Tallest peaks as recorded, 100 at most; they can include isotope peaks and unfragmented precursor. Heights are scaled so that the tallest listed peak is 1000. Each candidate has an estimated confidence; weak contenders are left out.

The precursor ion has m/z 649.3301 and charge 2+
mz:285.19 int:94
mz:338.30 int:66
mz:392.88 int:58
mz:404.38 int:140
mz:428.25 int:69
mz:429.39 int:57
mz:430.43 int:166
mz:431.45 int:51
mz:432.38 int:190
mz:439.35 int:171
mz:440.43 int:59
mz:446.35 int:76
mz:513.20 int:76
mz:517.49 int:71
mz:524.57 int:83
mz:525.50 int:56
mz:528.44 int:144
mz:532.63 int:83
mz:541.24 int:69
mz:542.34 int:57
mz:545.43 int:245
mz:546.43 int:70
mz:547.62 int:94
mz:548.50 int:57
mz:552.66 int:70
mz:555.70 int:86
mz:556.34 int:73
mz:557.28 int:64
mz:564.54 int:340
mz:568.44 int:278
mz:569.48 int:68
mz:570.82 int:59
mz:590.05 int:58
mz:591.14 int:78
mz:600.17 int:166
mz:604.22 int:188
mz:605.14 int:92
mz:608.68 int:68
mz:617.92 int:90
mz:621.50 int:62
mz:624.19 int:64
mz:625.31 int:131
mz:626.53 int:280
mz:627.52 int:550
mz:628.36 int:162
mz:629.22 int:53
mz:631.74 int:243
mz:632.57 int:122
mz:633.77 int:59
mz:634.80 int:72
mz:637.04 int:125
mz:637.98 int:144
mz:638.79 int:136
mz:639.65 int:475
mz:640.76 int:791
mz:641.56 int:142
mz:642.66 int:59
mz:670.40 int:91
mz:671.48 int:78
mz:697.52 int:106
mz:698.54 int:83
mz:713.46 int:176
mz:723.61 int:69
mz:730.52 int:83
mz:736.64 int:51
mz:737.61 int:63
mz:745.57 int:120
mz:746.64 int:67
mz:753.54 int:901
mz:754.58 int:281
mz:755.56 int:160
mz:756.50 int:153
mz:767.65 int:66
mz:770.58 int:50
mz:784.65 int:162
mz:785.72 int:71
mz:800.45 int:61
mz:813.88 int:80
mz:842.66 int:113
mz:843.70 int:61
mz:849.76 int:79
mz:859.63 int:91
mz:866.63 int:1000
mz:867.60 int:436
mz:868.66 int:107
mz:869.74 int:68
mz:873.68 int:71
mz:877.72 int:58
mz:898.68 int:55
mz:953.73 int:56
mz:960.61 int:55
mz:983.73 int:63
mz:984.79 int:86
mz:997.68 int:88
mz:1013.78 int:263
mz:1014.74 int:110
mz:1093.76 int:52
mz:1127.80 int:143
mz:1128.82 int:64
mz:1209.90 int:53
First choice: VANFINAETYR (0.99)
PTMs: none; Calculated monoisotopic mass: 1296.6463 Da; Precursor mass error: -0.5 ppm; Bond coverage: 9 of 10; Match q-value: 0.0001; Residues the ladder does not order: Y10-R11
Annotated peaks: 285.19 [b3], 338.30 [y2], 404.38 [a4], 432.38 [b4], 439.35 [y3], 440.43 [y3 13C], 517.49 [a5], 528.44 [b5-NH3], 545.43 [b5], 546.43 [b5 13C], 564.54 [y9++], 568.44 [y4], 569.48 [y4 13C], 600.17 [y10++], 621.50 [y5-H2O], 639.65 [y5], 640.76 [precursor-H2O++], 713.46 [b7-NH3], 730.52 [b7], 753.54 [y6], 754.58 [y6 13C], 842.66 [b8-NH3], 843.70 [b8-NH3 13C], 859.63 [b8], 866.63 [y7], 867.60 [y7 13C], 960.61 [b9], 1013.78 [y8], 1014.74 [y8 13C], 1127.80 [y9], 1128.82 [y9 13C]

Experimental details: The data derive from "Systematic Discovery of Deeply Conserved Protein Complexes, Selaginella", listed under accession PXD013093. Derived from Selaginella moellendorffii. Recorded for this sample: run type: fraction series; material: green tissue; extract: native protein extract, size exclusion chromatography; fraction: SEC fraction 20. Digestion protease: trypsin. For these measurements the instrument was Orbitrap Fusion Lumos. Expect fragment mass errors of up to 0.5 m/z.